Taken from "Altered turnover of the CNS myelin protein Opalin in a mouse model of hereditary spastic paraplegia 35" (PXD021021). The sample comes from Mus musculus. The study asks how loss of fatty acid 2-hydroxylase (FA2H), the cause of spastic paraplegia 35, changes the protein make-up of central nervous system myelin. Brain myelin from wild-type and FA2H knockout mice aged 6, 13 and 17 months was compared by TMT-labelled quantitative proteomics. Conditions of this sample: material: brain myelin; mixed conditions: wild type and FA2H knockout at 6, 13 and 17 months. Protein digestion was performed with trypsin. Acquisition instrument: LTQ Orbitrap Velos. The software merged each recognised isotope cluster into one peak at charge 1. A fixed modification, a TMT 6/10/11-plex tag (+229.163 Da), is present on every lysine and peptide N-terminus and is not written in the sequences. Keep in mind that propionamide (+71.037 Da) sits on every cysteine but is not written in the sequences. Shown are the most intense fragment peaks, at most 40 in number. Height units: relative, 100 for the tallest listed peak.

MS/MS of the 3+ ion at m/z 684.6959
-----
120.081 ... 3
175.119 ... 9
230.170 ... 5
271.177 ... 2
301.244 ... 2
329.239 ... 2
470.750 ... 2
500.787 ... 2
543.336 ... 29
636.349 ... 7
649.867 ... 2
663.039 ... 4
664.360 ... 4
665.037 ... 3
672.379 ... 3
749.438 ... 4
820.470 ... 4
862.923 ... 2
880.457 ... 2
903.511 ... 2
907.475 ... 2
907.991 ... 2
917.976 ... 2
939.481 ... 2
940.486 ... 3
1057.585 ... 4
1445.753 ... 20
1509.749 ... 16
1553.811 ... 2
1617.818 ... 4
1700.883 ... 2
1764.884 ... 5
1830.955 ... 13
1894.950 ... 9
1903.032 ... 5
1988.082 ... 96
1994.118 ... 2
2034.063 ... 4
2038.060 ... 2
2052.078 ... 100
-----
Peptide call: VVDEREQM(+15.99)AISGGFIR [0.99]
Calculated mass: 2051.0673 Da
Bonds covered: 9 of 15
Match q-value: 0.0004
From protein: Synaptosomal-associated protein 25 (Snap25, P60879)
Location: 120-135
Observed mass: 2051.066 Da
Residues whose order the peaks leave open: V2-D3, R5-M8, S11-G13
Fragment annotation: 175.119 (y1), 636.349 (y6), 749.438 (y7), 820.470 (y8), 1509.749 (y13), 329.239 (b1), 543.336 (b3), 672.379 (b4), 1617.818 (b13), 1764.884 (b14), 939.481 (b15^2), 271.177 (y2-NH3), 903.511 (y9-CH4SO), 1445.753 (y13-CH4SO), 470.750 (b6-NH3^2), 1553.811 (b13-CH4SO), 1700.883 (b14-CH4SO), 301.244 (a1), 2052.078 (prec), 120.081 (Imm-F), 230.170 (cleaved tag)